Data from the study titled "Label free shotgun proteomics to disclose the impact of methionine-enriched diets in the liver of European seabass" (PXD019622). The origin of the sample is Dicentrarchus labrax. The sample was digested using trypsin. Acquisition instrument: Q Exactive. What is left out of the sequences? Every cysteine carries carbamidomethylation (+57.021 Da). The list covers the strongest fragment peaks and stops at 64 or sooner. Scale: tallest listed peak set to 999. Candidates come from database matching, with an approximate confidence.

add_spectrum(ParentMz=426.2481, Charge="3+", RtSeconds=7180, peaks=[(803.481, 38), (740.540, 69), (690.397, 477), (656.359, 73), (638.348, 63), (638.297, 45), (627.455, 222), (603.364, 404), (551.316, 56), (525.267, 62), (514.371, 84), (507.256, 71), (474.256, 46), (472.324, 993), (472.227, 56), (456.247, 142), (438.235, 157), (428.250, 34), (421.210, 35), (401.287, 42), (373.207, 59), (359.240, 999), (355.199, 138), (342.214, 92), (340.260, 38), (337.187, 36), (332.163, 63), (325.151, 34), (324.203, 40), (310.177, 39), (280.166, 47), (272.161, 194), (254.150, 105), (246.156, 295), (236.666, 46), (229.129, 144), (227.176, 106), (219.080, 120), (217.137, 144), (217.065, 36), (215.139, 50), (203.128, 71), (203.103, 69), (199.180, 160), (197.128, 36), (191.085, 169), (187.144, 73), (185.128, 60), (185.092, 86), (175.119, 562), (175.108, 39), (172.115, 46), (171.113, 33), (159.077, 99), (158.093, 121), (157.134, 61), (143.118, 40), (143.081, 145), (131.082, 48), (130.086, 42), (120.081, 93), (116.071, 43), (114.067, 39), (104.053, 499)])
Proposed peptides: {"TGLTTLSMILAR": "high, 99%"}
Modifications: none; Molecular formula: C55H101N15O17S; Calculated monoisotopic mass: 1275.7221 Da; Mass error: +0.3 ppm; Share of listed intensity explained: 79%; Organism: Dicentrarchus labrax; Neutral mass: 1275.722 Da
Interpreted peaks: imm(M) = 104.05, a2 = 131.08, int(GL-CO) = 143.12, int(LA-CO) = 157.13, y1-NH3 = 158.09, b2 = 159.08, int(GL) = 171.11, int(TT-CO) = 175.11, y1 = 175.12, int(TT-H2O) = 185.09, int(LA) = 185.13, int(LT-CO) = 187.14, int(SM-CO) = 191.09, int(LT-H2O) = 197.13, int(IL-CO) = 199.18, int(TT) = 203.10, int(LT) = 215.14, int(SM) = 219.08, int(IL) = 227.18, y2-NH3 = 229.13, y4++ = 236.67, y2 = 246.16, b3-H2O = 254.15, b3 = 272.16, int(LSM) = 332.16, y6-NH3++ = 337.19, y3-NH3 = 342.21, b4-H2O = 355.20, y3 = 359.24, b4 = 373.21, b5-H2O = 456.25, y4 = 472.32, b5 = 474.26, y10-NH3++ = 551.32, y5 = 603.36, b7-H2O = 656.36, y6 = 690.40, y7 = 803.48